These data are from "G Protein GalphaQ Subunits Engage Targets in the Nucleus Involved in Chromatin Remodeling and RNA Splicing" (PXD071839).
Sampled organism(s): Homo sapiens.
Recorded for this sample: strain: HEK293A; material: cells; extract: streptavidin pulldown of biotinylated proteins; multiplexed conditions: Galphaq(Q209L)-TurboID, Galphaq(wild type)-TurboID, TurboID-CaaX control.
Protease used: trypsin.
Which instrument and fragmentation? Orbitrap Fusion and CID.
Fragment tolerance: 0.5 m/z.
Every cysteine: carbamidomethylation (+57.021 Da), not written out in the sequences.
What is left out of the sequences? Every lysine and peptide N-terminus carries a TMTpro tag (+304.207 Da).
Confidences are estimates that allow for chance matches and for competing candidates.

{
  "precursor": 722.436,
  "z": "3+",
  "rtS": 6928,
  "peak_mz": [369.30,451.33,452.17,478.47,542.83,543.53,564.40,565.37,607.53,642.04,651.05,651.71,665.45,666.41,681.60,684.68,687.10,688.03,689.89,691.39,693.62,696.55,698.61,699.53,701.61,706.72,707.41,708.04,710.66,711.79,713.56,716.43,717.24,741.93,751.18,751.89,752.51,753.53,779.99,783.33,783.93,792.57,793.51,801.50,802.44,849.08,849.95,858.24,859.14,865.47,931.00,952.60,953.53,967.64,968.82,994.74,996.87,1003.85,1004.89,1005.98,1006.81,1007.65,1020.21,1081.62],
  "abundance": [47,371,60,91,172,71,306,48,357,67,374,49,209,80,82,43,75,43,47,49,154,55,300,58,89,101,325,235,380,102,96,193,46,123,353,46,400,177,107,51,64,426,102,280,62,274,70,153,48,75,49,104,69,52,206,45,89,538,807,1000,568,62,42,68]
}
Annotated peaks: y(1) +K = 451.33, y(2) +L = 564.40, y(3) +T = 665.45, y(4) +S = 752.51, y(5) +L = 865.47, y(6) +S = 952.60, y(7) +E = 1081.62, b(1)++ +K = 369.30, b(3)++ +AF = 478.47, b(4)++ +E = 542.83, b(5)++ +E = 607.53, b(6)++ +S = 651.05, b(7)++ +L = 707.41, b(8)++ +S = 751.18, b(9)++ +T = 801.50, b(10)++ +L = 858.24, b(7)-H2O++ = 698.61, b(8)-H2O++ = 741.93, b(9)-H2O++ = 792.57, b(10)-H2O++ = 849.08, parent-H2O+++ = 716.43, y(1) isotope = 452.17, y(2) isotope = 565.37, y(3) isotope = 666.41, y(4) isotope = 753.53, y(6) isotope = 953.53
Proposed peptides:
* KAFEESLSTLK 99%
PTMs: only the fixed ones; Matched intensity: 48%; Cleavages seen: 9 of 10; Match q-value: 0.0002; Protein's organism: Homo sapiens; Precursor neutral mass: 2164.286 Da